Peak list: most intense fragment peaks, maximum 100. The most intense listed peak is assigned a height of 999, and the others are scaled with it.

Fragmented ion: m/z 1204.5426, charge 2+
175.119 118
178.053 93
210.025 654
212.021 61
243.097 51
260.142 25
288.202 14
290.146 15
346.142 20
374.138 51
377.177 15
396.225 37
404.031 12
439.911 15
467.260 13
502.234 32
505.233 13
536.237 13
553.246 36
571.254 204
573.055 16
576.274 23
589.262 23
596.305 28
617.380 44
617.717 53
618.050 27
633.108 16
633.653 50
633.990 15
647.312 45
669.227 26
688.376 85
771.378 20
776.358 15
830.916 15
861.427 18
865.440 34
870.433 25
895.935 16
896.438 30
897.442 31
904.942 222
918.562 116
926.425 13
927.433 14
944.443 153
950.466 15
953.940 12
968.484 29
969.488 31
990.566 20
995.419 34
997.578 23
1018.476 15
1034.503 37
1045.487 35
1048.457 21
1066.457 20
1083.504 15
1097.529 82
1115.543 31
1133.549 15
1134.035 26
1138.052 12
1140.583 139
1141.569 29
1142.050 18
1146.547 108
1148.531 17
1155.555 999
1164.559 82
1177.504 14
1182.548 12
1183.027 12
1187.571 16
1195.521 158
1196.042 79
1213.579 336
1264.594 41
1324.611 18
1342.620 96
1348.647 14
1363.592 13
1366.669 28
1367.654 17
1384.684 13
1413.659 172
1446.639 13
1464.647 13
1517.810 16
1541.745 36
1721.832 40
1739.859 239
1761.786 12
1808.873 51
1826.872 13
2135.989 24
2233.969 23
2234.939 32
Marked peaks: y1 at 175.12, y2 at 290.15, y3 at 377.18, y4 at 505.23, y5 at 576.27, y6 at 647.31, y7 at 776.36, y9 at 944.44, y10 at 1045.49, y12 at 1213.58, y13 at 1342.62, y14 at 1413.66, y15 at 1541.75, y15++ at 771.38, y17 at 1739.86, y17++ at 870.43, y18++ at 953.94, y20++ at 1083.50, b2 at 243.10, b3 at 374.14, b4 at 502.23, b5 at 669.23, b8 at 995.42, b9 at 1066.46, b10 at 1195.52, b12 at 1363.59, b13 at 1464.65, b16 at 1761.79, b21 at 2233.97, y9-H2O at 926.43, y13-H2O at 1324.61, y17-H2O at 1721.83, y17-H2O++ at 861.43, y18-H3PO4 at 1808.87, y18-H3PO4++ at 904.94, y20-H3PO4++ at 1034.50, b5-H3PO4 at 571.25, b8-H3PO4 at 897.44, b9-H3PO4 at 968.48, b9-H2O at 1048.46, b10-H3PO4 at 1097.53, b10-H2O at 1177.50, b13-H3PO4 at 1366.67, b13-H2O at 1446.64, b21-H3PO4 at 2135.99, a3 at 346.14, prec-H3PO4++ at 1155.56, prec-NH3++ at 1196.04, int(MK) at 260.14, y9-H2O iso1 at 927.43, b9-H3PO4 iso1 at 969.49, b13-H3PO4 iso1 at 1367.65, b21 iso1 at 2234.94
Likeliest peptide: (ac)-AEMKS(ph)PTKAEPATPAEAAQSDR (99%)
Mods: acetylation on the N-terminus and phosphorylation on S5
Monoisotopic mass: 2407.0727 Da
Precursor mass error: -0.8 ppm
Bond coverage: 17 of 21
Source protein: Myb-binding protein 1A (Mybbp1a, Q7TPV4)
Species: Mus musculus
Observed mass: 2407.071 Da

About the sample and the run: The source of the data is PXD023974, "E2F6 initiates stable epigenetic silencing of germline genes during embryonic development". Sample source (organism): Mus musculus. Sample details: strain: E14TG2a embryonic stem cells; material: nuclear extract; genotype: control (no tagged E2F6); treatment: anti-HA immunoprecipitation. Acquired on Q Exactive Plus.